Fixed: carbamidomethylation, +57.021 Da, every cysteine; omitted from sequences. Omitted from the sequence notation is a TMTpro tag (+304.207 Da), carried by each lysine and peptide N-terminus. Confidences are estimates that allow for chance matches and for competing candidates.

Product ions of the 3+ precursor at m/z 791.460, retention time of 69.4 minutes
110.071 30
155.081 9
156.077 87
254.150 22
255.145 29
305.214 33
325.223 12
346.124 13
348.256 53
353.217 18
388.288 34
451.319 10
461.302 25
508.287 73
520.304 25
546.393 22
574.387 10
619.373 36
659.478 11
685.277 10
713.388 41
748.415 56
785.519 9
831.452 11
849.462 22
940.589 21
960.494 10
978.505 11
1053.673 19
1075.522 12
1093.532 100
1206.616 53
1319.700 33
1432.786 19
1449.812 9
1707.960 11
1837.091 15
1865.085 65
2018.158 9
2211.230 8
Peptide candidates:
1. SQVETEDLILKPGVVH, 99%
Modifications: only the fixed ones
Chemical formula: C94[13C]14H180N22[15N]4O32
Calculated monoisotopic mass: 2371.3608 Da
Backbone bonds with an ion: 12 of 15
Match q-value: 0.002
Precursor neutral mass: 2371.358 Da
Cleavage: one end was not made by the enzyme
Order taken from the database: S1-Q2, P12-V14
Peaks accounted for: 156.08 -> y1, 255.15 -> y2, 508.29 -> y5, 940.59 -> y6, 1053.67 -> y7, 520.30 -> b2, 619.37 -> b3, 748.42 -> b4, 849.46 -> b5, 978.51 -> b6, 1093.53 -> b7, 1206.62 -> b8, 1319.70 -> b9, 1432.79 -> b10, 1865.09 -> b11, 831.45 -> b5-H2O, 960.49 -> b6-H2O, 1075.52 -> b7-H2O, 1837.09 -> a11, 155.08 -> PG internal, 254.15 -> PGV internal, 346.12 -> TED internal, 353.22 -> PGVV internal, 546.39 -> LK internal, 659.48 -> ILK internal, 110.07 -> Imm-H, 305.21 -> cleaved tag

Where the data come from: Species sampled: Rattus norvegicus. Sample details: material: hippocampus; time: aged (70 weeks old at start); tmt mix: ethanol gavage and water gavage rats; fraction: 23. Protease: trypsin. The instrument was Q Exactive HF.